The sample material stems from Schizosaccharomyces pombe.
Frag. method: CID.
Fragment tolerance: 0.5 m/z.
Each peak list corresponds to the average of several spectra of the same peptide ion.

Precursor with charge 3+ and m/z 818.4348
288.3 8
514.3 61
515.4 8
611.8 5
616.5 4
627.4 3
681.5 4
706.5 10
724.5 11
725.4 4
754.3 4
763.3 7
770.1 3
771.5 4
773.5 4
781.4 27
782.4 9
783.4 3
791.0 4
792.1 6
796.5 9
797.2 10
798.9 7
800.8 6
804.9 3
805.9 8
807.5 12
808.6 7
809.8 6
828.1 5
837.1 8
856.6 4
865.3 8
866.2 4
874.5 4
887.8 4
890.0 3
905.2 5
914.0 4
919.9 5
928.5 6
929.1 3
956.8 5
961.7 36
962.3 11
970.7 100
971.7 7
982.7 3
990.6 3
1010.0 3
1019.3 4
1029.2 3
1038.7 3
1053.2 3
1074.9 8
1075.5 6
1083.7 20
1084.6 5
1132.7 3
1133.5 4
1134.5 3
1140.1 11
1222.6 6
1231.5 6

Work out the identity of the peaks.
y2 +IR = 288.3; y4 +PE = 514.3; y5 +I = 627.4; y6 +P = 724.5; y7 +G = 781.4; y8 +M(+15.99) = 928.5; y10 +FF = 1222.6; y15^2 = 874.5; b7 = 807.5; b10 +PDI = 1132.7; b11^2 +V = 616.5; b14^2 +FFM(+15.99) = 837.1; b16^2 +GP = 914.0; b17^2 +I = 970.7; b19^2 +PE = 1083.7; b20^2 +I = 1140.1; b17-H2O^2 = 961.7; b6 or y6-H2O = 706.5; y4 M+1 = 515.4; y6 M+1 = 725.4; y7 M+1 = 782.4; b7 M+1 = 808.6

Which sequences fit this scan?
{"HNEVLLTPDIVFFM(+15.99)GPIPEIR": "almost certain, 99%"}